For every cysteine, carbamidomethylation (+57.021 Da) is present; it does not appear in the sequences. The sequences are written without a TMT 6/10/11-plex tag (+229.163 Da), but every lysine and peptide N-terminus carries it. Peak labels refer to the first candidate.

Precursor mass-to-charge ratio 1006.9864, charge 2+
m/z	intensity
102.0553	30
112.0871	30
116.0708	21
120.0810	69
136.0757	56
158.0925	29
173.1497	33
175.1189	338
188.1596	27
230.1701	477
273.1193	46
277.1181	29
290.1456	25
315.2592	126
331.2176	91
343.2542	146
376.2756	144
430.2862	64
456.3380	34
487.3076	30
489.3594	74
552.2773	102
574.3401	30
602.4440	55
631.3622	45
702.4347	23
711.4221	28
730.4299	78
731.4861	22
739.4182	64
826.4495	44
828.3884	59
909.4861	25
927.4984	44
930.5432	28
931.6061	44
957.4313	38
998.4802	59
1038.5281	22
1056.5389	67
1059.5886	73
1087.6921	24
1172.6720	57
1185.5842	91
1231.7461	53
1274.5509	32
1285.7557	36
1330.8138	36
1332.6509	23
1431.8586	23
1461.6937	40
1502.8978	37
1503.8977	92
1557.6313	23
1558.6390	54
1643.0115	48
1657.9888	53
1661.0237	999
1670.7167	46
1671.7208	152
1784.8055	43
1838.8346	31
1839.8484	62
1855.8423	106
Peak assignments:
175.1189  y1
290.1456  y2
552.2773  y4
828.3884  y6
957.4313  y7
1274.5509  y10
1557.6313  y13
1670.7167  y14
343.2542  b1
456.3380  b2
739.4182  b5
826.4495  b6
927.4984  b7
1056.5389  b8
1185.5842  b9
1332.6509  b10
1461.6937  b11
158.0925  y1-NH3
273.1193  y2-NH3
909.4861  b7-H2O
1038.5281  b8-H2O
315.2592  a1
711.4221  a5
998.4802  parent-NH3++
102.0553  E immonium
112.0871  R-NH3 immonium
120.0810  F immonium
136.0757  Y immonium
230.1701  intact tag
Possible peptides:
#1 ILN(-nh3)GESTEEFEYVDR: 70%
Observed mass: 2011.958 Da

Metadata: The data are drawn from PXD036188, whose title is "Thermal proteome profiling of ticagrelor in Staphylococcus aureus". The biological material was derived from Staphylococcus aureus. Conditions of this sample: tmt mix: ticagrelor doses and temperatures (2D thermal proteome profiling). The digesting enzyme was trypsin. Measured on Q Exactive.